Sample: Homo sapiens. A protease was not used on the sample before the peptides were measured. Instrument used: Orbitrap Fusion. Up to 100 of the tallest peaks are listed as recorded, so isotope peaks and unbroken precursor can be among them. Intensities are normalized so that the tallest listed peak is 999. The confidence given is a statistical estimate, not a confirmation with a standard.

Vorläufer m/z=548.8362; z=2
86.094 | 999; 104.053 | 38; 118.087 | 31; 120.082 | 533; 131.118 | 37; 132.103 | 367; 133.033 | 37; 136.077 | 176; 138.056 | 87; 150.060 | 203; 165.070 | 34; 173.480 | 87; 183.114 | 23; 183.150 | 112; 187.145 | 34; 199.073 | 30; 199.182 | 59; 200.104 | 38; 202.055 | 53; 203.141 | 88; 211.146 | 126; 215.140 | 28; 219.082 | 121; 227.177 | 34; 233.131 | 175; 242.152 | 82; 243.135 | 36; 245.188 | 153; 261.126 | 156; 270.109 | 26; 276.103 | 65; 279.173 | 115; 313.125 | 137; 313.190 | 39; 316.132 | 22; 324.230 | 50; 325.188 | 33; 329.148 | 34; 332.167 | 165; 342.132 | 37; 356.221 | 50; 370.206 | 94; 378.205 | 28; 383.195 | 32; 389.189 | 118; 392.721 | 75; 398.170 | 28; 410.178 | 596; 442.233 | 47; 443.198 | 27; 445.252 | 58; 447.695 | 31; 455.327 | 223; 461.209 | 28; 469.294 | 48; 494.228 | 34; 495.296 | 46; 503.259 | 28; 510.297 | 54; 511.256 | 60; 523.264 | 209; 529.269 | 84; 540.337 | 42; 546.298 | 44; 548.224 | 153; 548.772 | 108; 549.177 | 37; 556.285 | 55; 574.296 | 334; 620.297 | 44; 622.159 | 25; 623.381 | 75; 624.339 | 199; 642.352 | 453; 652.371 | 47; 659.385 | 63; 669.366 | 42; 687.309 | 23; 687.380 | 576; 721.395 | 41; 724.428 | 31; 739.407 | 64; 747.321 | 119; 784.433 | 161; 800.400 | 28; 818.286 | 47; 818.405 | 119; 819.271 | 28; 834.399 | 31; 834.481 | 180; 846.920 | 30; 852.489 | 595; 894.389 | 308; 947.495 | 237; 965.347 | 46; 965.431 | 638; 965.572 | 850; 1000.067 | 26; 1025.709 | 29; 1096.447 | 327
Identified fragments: 132.103 [y1 +L], 245.188 [y2 +I], 455.327 [y4 +PL], 242.152 [b2 +IQ], 313.190 [b3 +A], 442.233 [b4 +E], 529.269 [b5 +S], 642.352 [b6 +I], 739.407 [b7 +P], 852.489 [b8 +L], 965.572 [b9 +I], 227.177 [y2-H2O], 511.256 [b5-H2O], 624.339 [b6-H2O], 721.395 [b7-H2O], 834.481 [b8-H2O], 324.230 [int(IPL)], 329.148 [int(QAE)]
Peptide matches:
1. IQAESIPLIL (0.99)
PTMs: none
Theoretical neutral mass: 1095.6540 Da
Share of listed intensity explained: 27%
Backbone bonds with an ion: 8 of 9
Organism: Homo sapiens
Neutral mass: 1095.658 Da
Probably mixed in: AM(ox)LLEIPYM (2+), giving 150.060 [y1], 219.082 [b2], 313.125 [y2], 332.167 [b3], 410.178 [y3], 445.252 [b4], 523.264 [y4], 574.296 [b5], 687.380 [b6], 784.433 [b7], 947.495 [b8]